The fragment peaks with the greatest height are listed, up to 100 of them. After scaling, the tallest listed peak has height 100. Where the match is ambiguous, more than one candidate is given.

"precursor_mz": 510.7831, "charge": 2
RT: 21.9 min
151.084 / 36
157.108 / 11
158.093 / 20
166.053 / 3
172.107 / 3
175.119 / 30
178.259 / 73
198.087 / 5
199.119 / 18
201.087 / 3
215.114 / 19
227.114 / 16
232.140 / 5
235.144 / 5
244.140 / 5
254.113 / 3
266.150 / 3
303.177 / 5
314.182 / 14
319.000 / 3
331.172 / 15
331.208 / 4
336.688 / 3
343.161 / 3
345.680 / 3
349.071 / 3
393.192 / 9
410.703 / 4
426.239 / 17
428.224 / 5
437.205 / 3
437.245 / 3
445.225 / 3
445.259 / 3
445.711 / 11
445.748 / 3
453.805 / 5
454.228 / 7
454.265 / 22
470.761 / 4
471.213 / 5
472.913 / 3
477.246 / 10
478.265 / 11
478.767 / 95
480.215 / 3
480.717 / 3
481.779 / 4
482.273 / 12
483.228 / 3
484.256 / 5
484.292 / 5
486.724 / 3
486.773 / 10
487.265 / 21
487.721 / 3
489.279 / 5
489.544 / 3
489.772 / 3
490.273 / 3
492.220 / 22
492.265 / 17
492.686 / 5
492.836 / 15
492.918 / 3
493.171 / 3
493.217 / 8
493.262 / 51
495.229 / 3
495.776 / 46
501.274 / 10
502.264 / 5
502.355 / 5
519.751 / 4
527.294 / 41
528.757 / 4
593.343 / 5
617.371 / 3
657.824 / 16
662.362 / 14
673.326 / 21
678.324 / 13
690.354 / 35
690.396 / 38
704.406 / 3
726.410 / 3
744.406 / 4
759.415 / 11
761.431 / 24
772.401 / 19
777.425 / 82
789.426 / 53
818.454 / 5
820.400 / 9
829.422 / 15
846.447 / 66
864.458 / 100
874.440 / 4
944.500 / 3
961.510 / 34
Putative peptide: RSSPVYVGR [high, 99%]
PTMs: none | Elemental formula: C44H73N15O13 | Mass error: +0.4 ppm | Backbone bonds with an ion: 8 of 8 | Observed mass: 1019.552 Da
Annotation: 175.119 (y1 +R), 232.140 (y2 +G), 331.208 (y3 +V), 593.343 (y5 +VY), 690.396 (y6 +P), 777.425 (y7 +S), 864.458 (y8 +S), 244.140 (b2 +RS), 331.172 (b3 +S), 428.224 (b4 +P), 527.294 (b5 +V), 690.354 (b6 +Y), 345.680 (b6^2), 789.426 (b7 +V), 846.447 (b8 +G), 157.108 (y1-H2O), 158.093 (y1-NH3), 215.114 (y2-NH3), 314.182 (y3-NH3), 477.246 (y4-NH3), 759.415 (y7-H2O), 227.114 (b2-NH3), 673.326 (b6-NH3), 772.401 (b7-NH3), 829.422 (b8-NH3), 303.177 (a3), 662.362 (a6), 761.431 (a7), 818.454 (a8)

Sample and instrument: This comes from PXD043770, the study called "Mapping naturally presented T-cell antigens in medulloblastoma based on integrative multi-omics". Sample species: Homo sapiens. Recorded for this sample: material: brain tumor tissue; clinical group: medulloblastoma; extract: HLA class I immunoprecipitation (W6/32). Protease treatment was omitted before the peptides were measured. Spectra were recorded on Orbitrap Fusion Lumos using CID fragmentation.